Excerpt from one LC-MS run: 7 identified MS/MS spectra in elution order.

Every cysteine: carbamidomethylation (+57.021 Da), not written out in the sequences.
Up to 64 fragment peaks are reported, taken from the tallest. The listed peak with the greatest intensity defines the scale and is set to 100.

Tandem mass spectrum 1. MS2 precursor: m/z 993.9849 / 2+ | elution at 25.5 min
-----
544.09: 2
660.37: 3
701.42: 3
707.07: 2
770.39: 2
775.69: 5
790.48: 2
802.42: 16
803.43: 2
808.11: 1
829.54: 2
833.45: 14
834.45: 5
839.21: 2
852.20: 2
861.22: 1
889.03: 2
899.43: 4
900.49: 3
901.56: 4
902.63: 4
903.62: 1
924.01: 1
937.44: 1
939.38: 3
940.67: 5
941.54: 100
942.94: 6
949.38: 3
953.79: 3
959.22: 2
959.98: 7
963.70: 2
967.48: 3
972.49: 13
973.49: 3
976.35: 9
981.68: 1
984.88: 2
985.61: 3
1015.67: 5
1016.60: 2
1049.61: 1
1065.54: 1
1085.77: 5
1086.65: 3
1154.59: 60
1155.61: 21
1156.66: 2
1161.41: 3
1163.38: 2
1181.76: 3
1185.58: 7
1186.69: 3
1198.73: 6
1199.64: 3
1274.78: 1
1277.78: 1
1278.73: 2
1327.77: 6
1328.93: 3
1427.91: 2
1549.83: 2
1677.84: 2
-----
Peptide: KGTCNVELIAVTCGSSYK
Match confidence: 99%
Modified residues: only the fixed ones
Error: +0.1 ppm
Order taken from the database: K1-V6, C13-K18
What each peak is: 660.37 (b6), 701.42 (y6), 802.42 (y7), 803.43 (y7 isotope), 901.56 (y8), 972.49 (y9), 973.49 (y9 isotope), 1015.67 (b9), 1016.60 (b9 isotope), 1085.77 (y10), 1086.65 (b10), 1181.76 (y11-17), 1198.73 (y11), 1199.64 (y11 isotope), 1327.77 (y12), 1328.93 (y12 isotope)

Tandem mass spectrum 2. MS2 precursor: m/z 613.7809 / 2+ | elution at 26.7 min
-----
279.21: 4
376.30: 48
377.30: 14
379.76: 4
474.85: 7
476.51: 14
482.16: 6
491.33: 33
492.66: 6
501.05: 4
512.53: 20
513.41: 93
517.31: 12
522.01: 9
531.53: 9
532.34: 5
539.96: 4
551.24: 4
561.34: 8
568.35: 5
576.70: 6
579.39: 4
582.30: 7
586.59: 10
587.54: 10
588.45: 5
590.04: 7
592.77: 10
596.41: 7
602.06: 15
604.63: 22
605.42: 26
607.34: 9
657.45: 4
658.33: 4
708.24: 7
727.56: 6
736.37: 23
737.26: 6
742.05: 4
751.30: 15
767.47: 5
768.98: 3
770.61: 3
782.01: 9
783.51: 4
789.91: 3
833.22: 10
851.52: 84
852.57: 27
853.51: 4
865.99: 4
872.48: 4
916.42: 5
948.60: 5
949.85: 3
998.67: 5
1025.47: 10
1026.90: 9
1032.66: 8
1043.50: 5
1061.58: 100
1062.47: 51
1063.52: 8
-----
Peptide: GHPALEMDPIM(ox)
Match confidence: 99%
Modified residues: oxidation on M11
Error: +0.1 ppm
Order taken from the database: G1-H2, P3-L5
What each peak is: 279.21 (y2), 376.30 (y3), 377.30 (y3 isotope), 476.51 (b5), 491.33 (y4), 531.53 (b10(2+)), 605.42 (b6), 736.37 (b7), 737.26 (b7 isotope), 751.30 (y6), 851.52 (b8), 852.57 (b8 isotope), 948.60 (b9), 1032.66 (y9), 1043.50 (b10-18), 1061.58 (b10), 1062.47 (b10 isotope)

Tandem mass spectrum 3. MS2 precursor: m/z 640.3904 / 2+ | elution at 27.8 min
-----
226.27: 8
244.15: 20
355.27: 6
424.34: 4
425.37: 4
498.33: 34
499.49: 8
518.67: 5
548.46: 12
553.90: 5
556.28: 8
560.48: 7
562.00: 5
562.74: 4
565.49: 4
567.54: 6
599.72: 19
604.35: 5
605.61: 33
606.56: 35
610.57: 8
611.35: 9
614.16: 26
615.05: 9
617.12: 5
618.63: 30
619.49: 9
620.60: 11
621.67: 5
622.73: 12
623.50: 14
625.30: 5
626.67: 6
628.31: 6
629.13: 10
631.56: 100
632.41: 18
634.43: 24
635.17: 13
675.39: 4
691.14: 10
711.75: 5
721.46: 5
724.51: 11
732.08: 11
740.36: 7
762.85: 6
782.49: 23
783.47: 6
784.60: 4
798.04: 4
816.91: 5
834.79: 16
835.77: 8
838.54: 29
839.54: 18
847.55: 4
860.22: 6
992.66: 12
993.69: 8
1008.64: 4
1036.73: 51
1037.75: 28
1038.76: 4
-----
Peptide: RLIDILNPTPK
Match confidence: 99%
Modified residues: none
Error: +0.2 ppm
Order taken from the database: R1-D4, P8-T9, P10-K11
What each peak is: 226.27 (y2-18), 244.15 (y2), 355.27 (a3), 424.34 (y4-18), 498.33 (b4), 499.49 (b4 isotope), 556.28 (y5), 611.35 (b5), 631.56 (prec-18(2+)), 724.51 (b6), 782.49 (y7), 783.47 (y7 isotope), 838.54 (b7), 839.54 (b7 isotope), 992.66 (y9-18), 993.69 (y9-18 isotope), 1008.64 (a9), 1036.73 (b9), 1037.75 (b9 isotope)

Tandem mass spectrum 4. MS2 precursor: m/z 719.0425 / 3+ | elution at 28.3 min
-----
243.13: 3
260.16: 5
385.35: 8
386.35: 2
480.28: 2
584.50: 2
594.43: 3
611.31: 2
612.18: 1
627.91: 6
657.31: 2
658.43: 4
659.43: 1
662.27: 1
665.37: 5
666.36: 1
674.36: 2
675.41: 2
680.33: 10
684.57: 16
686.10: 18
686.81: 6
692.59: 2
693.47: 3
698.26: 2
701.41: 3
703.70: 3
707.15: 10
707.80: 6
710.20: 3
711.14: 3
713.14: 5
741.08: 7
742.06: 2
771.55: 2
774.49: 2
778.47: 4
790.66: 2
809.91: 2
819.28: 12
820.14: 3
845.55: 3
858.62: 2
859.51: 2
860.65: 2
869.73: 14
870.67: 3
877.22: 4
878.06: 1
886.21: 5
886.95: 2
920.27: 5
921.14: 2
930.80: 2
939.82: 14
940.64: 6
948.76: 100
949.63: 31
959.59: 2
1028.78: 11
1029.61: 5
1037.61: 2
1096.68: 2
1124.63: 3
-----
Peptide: VCGTTGVILSAHTSLGTDPIR
Match confidence: 99%
Modified residues: only the fixed ones
Error: -2.1 ppm
Order taken from the database: V7-I8, S10-A11, S14-L15, G16-D18, P19-R21
What each peak is: 260.16 (b2), 385.35 (y3), 386.35 (y3 isotope), 480.28 (y9(2+)), 627.91 (y12(2+)), 658.43 (y6), 659.43 (y6 isotope), 680.33 (y20-18(3+)), 684.57 (y13(2+)), 686.10 (y20(3+)), 790.66 (y15(2+)), 819.28 (y16(2+)), 858.62 (y8), 859.51 (y8 isotope), 869.73 (y17(2+)), 886.21 (b18(2+)), 920.27 (y18(2+)), 939.82 (y19-18(2+)), 948.76 (y19(2+)), 959.59 (y9), 1028.78 (y20(2+)), 1096.68 (y10)

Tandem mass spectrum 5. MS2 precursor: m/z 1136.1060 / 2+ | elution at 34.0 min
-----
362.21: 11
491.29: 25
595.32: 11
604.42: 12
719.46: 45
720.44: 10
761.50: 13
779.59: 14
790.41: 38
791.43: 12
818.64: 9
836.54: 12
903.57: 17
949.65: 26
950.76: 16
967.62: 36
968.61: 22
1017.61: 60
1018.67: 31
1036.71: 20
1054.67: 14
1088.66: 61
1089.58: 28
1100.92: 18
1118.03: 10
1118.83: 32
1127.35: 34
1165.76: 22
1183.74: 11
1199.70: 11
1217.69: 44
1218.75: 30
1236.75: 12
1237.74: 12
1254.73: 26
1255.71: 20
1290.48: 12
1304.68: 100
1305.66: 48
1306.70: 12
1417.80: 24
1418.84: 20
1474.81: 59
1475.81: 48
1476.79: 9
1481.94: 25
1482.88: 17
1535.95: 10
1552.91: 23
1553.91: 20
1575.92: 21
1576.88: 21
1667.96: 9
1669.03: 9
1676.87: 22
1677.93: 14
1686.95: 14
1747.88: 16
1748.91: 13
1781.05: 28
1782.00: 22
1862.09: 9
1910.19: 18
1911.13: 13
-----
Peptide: TPIVIATTGLSEANLADIEAGSK
Match confidence: 99%
Modified residues: none
Error: -1.4 ppm
Order taken from the database: T1-I5, A20-K23
What each peak is: 362.21 (y4), 491.29 (y5), 595.32 (b6), 604.42 (y6), 719.46 (y7), 720.44 (y7 isotope), 779.59 (b8-18 or y16-18(2+)), 790.41 (y8), 791.43 (y8 isotope), 836.54 (b9-18), 903.57 (y9), 949.65 (b10-18), 950.76 (b10-18 isotope), 967.62 (b10), 968.61 (b10 isotope), 1017.61 (y10), 1018.67 (y10 isotope), 1036.71 (b11-18), 1054.67 (b11), 1088.66 (y11), 1089.58 (y11 isotope), 1127.35 (prec-18(2+)), 1165.76 (b12-18), 1183.74 (b12), 1199.70 (y12-18), 1217.69 (y12), 1218.75 (y12 isotope), 1236.75 (b13-18), 1254.73 (b13), 1255.71 (b13 isotope), 1304.68 (y13), 1305.66 (y13 isotope), 1417.80 (y14), 1418.84 (y14 isotope), 1474.81 (y15), 1475.81 (y15 isotope), 1481.94 (b15), 1482.88 (b15 isotope), 1535.95 (b16-17), 1552.91 (b16), 1553.91 (b16 isotope), 1575.92 (y16), 1576.88 (y16 isotope), 1667.96 (b17), 1669.03 (b17 isotope), 1676.87 (y17), 1677.93 (y17 isotope), 1747.88 (y18), 1748.91 (y18 isotope), 1781.05 (b18), 1782.00 (b18 isotope), 1910.19 (b19), 1911.13 (b19 isotope)

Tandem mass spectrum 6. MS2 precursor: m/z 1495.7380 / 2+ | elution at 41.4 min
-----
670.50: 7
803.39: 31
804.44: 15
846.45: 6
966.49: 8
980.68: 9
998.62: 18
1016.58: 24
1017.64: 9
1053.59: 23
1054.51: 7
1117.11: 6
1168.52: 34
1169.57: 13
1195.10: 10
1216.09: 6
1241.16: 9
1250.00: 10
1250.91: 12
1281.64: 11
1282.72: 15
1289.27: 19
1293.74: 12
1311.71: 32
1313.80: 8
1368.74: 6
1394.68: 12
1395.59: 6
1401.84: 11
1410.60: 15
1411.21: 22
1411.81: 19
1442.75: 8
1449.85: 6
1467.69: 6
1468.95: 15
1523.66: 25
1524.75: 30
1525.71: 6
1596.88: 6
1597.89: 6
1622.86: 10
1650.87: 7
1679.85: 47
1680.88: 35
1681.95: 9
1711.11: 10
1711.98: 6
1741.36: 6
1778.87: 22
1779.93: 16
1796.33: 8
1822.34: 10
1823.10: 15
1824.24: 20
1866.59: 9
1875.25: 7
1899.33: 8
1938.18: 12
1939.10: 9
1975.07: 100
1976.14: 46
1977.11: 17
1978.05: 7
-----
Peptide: GLPFLSGEGSAPVVGVEILDSYPEDWEK
Match confidence: 90%
Modified residues: none
Error: +0.6 ppm
Order taken from the database: G1-A11, P12-V13, P23-K28
What each peak is: 803.39 (y6), 804.44 (y6 isotope), 966.49 (y7), 998.62 (b11-18), 1016.58 (b11), 1017.64 (b11 isotope), 1053.59 (y8), 1054.51 (y8 isotope), 1168.52 (y9), 1169.57 (y9 isotope), 1281.64 (y10), 1293.74 (b14-18), 1311.71 (b14), 1368.74 (b15), 1394.68 (y11), 1395.59 (y11 isotope), 1401.84 (y26-18(2+)), 1449.85 (b16-18), 1523.66 (y12), 1596.88 (b17), 1597.89 (b17 isotope), 1622.86 (y13), 1679.85 (y14), 1680.88 (y14 isotope), 1778.87 (y15), 1779.93 (y15 isotope), 1823.10 (b19), 1824.24 (b19 isotope), 1938.18 (b20), 1939.10 (b20 isotope), 1975.07 (y17), 1976.14 (y17 isotope)

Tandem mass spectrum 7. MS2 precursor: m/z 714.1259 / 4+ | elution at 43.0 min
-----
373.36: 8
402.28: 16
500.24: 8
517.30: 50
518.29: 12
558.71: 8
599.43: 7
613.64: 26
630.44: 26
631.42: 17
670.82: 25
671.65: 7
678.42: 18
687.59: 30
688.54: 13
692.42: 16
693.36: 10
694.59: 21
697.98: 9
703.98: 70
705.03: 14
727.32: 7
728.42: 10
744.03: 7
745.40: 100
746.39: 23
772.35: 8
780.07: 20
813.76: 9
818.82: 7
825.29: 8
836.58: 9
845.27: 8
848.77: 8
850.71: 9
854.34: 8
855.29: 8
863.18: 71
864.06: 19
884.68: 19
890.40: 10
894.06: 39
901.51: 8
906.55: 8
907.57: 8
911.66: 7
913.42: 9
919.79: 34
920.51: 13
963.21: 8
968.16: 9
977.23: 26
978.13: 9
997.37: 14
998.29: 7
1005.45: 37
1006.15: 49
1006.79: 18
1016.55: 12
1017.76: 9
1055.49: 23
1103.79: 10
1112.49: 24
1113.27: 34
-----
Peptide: ALNALNSEVLEDLDKVIDGVDLDNIR
Match confidence: 90%
Modified residues: none
Error: -0.8 ppm
Order taken from the database: A1-E11, D12-K15, N24-R26
What each peak is: 373.36 (y6(2+)), 402.28 (y3), 500.24 (y4-17), 517.30 (y4), 518.29 (y4 isotope), 630.44 (y5), 745.40 (y6), 746.39 (y6 isotope), 813.76 (b15(2+)), 850.71 (y15(2+)), 863.18 (b16(2+)), 901.51 (y8), 919.79 (b17(2+)), 968.16 (b18-18(2+)), 977.23 (b18(2+)), 1005.45 (b19(2+)), 1016.55 (y9), 1055.49 (b20(2+)), 1103.79 (b21-18(2+)), 1112.49 (b21(2+) or y10-17)

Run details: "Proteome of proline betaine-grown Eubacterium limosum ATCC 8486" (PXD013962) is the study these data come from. Organism of origin: Eubacterium limosum. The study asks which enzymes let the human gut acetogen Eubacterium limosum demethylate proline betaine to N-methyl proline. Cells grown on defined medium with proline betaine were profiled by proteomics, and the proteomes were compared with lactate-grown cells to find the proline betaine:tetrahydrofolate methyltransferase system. Sample details: strain: ATCC 8486; material: cells; medium: defined medium with 50 mM proline betaine; treatment: growth substrate proline betaine. Digestion was done with trypsin. Spectra were acquired on Orbitrap Fusion. MS2 resolution: low (0.5 m/z tolerance).